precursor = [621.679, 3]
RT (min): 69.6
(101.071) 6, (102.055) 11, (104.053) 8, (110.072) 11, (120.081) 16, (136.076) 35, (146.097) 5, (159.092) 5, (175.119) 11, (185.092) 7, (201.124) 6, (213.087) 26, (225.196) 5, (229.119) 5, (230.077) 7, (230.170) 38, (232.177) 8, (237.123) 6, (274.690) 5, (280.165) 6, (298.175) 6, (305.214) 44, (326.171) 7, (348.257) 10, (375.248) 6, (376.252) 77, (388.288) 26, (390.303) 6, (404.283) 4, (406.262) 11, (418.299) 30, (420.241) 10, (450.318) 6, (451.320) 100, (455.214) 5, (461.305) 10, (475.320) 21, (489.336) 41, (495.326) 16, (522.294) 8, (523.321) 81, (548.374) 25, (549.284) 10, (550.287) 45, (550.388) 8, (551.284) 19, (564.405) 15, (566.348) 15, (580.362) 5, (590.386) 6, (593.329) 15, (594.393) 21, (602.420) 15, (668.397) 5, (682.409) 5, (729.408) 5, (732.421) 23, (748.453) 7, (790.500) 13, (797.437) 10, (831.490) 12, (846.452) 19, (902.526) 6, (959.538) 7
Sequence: (tmtpro)-LALNDAMTYDK(tmtpro) (prob. 99%)
Modifications: a TMTpro tag on the N-terminus and a TMTpro tag on K11
Formula: C70[13C]14H137N15[15N]4O25S
Calculated monoisotopic mass: 1862.0105 Da
Intensity explained: 30%
Bond coverage: 8 of 10
Residues whose order the peaks leave open: N4-D5, M7-T8
Peak assignments:
104.053 → immonium M
136.076 → immonium Y
305.214 → whole tag
390.303 → a1
418.299 → b1
451.320 → y1
489.336 → b2
566.348 → y2
602.420 → b3
729.408 → y3
831.490 → b5
902.526 → b6

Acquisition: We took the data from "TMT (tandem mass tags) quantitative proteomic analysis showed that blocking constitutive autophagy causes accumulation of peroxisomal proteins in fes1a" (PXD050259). The sample was prepared from Arabidopsis thaliana. Sample details: material: seedlings; medium: MS solid medium. The digestion used trypsin. Note that the data were acquired on Q Exactive HF with HCD fragmentation.